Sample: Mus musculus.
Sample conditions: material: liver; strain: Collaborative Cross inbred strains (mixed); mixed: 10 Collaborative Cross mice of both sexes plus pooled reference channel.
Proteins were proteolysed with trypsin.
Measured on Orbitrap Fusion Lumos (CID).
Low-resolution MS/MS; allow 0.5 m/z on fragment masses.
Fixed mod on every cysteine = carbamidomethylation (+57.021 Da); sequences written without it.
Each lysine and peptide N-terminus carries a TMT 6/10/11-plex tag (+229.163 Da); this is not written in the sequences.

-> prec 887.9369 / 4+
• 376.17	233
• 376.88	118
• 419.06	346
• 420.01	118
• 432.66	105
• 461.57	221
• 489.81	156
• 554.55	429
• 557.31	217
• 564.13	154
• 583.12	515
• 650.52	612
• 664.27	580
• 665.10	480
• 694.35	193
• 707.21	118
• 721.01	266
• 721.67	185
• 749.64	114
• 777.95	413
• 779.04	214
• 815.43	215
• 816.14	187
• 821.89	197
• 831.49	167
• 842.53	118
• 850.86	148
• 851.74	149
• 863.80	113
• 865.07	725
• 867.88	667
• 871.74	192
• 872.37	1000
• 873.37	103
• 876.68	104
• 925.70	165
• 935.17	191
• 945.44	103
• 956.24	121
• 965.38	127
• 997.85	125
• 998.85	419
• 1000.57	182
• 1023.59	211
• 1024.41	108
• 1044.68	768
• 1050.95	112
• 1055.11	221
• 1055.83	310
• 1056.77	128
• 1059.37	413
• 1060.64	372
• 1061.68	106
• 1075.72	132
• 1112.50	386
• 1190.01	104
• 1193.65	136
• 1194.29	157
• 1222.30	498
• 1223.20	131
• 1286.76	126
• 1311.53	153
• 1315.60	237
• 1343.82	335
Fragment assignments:
* 419.06 = y3 +FPR
* 1059.37 = y8
* 850.86 = y14 2+
* 997.85 = y16 2+ +FM[Oxidation]
* 1055.11 = y17 2+ +N
* 557.31 = b3 +LIT
* 694.35 = b4 +H
* 376.17 = b5 2+ +G
* 432.66 = b6 2+ +L
* 489.81 = b8 2+ +GG
* 554.55 = b9 2+ +E
* 583.12 = b10 2+ +G
* 664.27 = b11 2+ +Y
* 721.01 = b12 2+ +L
* 777.95 = b13 2+ +N
* 851.74 = b14 2+ or y21-H2O 3+
* 420.01 = y3 13C
Top hit: LITHGLGGEGYLNFM[Oxidation]GNEFGHPEWLDFPR - confident, 99%
Modified residues: oxidation on M15; Chemical formula: C161[13C]4H235N40[15N]O45S; Calculated mass: 3547.7186 Da; Precursor error: -0.0 ppm; Cleavages seen: 13 of 28; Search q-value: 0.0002